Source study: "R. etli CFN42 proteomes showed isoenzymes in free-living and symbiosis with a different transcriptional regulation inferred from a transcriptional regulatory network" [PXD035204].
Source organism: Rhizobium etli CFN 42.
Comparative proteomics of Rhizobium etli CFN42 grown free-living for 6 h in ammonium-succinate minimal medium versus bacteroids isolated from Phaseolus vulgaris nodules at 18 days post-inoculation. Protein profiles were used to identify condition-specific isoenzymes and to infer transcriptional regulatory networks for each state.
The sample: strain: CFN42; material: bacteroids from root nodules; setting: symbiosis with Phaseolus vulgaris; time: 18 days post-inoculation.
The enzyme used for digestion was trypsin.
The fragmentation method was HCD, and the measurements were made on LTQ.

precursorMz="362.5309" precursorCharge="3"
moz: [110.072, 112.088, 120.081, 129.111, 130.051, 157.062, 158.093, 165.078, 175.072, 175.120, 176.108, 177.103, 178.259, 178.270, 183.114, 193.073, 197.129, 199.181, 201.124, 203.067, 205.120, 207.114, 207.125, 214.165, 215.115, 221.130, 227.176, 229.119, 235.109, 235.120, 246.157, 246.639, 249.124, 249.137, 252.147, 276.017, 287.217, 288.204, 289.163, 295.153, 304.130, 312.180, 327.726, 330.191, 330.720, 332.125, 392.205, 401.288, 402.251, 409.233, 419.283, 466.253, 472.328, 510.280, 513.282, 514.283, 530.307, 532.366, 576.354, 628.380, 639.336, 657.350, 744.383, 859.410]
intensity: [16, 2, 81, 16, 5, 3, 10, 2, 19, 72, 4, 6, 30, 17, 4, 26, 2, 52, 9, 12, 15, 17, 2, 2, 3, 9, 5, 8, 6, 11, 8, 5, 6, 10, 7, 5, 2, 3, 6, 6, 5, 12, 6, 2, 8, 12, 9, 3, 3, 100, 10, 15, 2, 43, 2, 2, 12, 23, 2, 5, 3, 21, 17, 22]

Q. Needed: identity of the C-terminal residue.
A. Residue: arginine (R).

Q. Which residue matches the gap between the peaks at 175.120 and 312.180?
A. Delta = 137.060; match: histidine (H) (residue mass 137.059).

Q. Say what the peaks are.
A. 175.120 y1 +R, 312.180 y2 +H, 409.233 y3 +P, 205.120 y3 2+, 510.280 y4 +T, 657.350 y5 +F, 744.383 y6 +S, 859.410 y7 +D, 227.176 b2 +LI, 158.093 y1-NH3, 295.153 y2-NH3, 392.205 y3-NH3, 246.639 y4-H2O 2+, 639.336 y5-H2O, 199.181 a2, 175.072 int DS-CO, 201.124 int ID-CO, 203.067 int DS, 207.114 int SF-CO, 207.125 int PH-CO, 221.130 int FT-CO, 229.119 int ID, 235.109 int SF, 235.120 int PH, 249.124 int FT, 110.072 immonium H, 112.088 immonium R-NH3, 120.081 immonium F

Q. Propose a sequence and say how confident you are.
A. LIDSFTPHR
Match confidence: 99%

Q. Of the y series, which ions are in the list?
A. y1, y2, y3, y4, y5, y6 and y7.

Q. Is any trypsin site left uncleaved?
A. No site was missed.

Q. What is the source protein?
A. Cupin 2 domain-containing protein (NXC12_PC00282, A0AAN1BKG5), residues 99 to 107.